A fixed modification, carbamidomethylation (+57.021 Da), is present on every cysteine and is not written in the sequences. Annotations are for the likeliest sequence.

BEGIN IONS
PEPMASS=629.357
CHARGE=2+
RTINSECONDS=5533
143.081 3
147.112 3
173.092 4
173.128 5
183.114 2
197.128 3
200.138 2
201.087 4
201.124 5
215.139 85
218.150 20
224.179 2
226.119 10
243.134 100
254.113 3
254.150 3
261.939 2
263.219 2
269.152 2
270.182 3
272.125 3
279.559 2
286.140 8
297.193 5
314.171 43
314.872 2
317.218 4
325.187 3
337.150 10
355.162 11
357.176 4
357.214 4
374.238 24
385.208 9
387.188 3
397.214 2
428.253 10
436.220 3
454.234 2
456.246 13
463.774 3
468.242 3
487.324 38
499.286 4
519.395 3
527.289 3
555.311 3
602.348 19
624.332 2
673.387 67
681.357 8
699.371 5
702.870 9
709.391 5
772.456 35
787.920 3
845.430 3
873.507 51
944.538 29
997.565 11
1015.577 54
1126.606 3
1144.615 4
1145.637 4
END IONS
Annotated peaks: 147.112 (y_1 +K), 218.150 (y_2 +A), 317.218 (y_3 +V), 374.238 (y_4 +G), 487.324 (y_5 +L), 602.348 (y_6 +D), 673.387 (y_7 +A), 772.456 (y_8 +V), 873.507 (y_9 +T), 944.538 (y_10 +A), 1015.577 (y_11 +A), 1144.615 (y_12 +E), 243.134 (b_2 +LE), 314.171 (b_3 +A), 385.208 (b_4 +A), 200.138 (y_2-18), 201.124 (y_2-17), 357.214 (y_4-17), 428.253 (y_9-18(2+)), 463.774 (y_10-18(2+)), 997.565 (y_11-18), 499.286 (y_11-18(2+)), 1126.606 (y_12-18), 468.242 (b_5-18), 215.139 (a_2), 143.081 (internal AA), 173.092 (internal AT), 201.087 (internal EA), 254.113 (internal EAA-18), 270.182 (internal LGV), 272.125 (internal EAA), 286.140 (internal VAD), 357.176 (internal ADLG), 387.188 (internal TVAD)
Best match: LEAATVADLGVAK 99%
Mods: none
Formula: C55H96N14O19
Bond coverage: 12 of 12
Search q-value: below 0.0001
Protein match: Chaperonin GroEL (groEL, Q6MRI1)
Protein positions: 308-320
Species: Bdellovibrio bacteriovorus
Neutral mass: 1256.699 Da

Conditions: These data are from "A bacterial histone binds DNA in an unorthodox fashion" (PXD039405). Recorded for this sample: organism: Bdellovibrio bacteriovorus; material: cells; extract: whole cell extract; method: Q Exactive, HCD, 120 min gradient. Digestion of the proteins employed trypsin. Frag. method: HCD.